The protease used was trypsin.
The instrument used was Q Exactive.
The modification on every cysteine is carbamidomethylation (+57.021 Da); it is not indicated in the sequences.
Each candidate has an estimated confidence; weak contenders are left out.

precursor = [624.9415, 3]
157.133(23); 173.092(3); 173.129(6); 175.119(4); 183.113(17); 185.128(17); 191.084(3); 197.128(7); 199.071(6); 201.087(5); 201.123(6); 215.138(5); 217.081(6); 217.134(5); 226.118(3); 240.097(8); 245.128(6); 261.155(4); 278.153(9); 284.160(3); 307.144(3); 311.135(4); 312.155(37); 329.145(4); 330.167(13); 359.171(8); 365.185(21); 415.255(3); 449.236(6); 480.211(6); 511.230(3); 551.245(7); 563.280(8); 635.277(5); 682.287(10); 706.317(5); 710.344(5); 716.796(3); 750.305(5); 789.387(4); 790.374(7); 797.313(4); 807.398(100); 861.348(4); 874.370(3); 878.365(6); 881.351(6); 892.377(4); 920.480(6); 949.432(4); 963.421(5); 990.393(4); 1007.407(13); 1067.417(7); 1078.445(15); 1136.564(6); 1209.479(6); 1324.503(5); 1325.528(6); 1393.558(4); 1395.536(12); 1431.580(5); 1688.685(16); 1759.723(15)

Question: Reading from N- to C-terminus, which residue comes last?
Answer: The residue is lysine (K).

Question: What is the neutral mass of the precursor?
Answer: In daltons, 1871.803, from (m/z − 1.00728) × 3.

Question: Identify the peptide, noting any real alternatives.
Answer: LAEQAERYDDMADSMK, 99%

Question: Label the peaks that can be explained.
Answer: 278.153 y2+; 365.185 y3+; 480.211 y4+; 551.245 y5+; 682.287 y6+; 797.313 y7+; 1431.580 y12+; 1688.685 y14+; 1759.723 y15+; 185.128 b2+; 157.133 a2+; 311.135 internal AEQ-H2O; 329.145 internal AEQ

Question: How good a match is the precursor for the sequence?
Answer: The calculated m/z comes out at 624.9416, for an error of -0.2 ppm.

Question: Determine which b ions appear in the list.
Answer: b2.

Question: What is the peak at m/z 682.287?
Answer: Peak m/z 682.287 -> y6+: the last 6 residues (MADSMK), charge 1+.

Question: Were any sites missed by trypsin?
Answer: 1: after R7.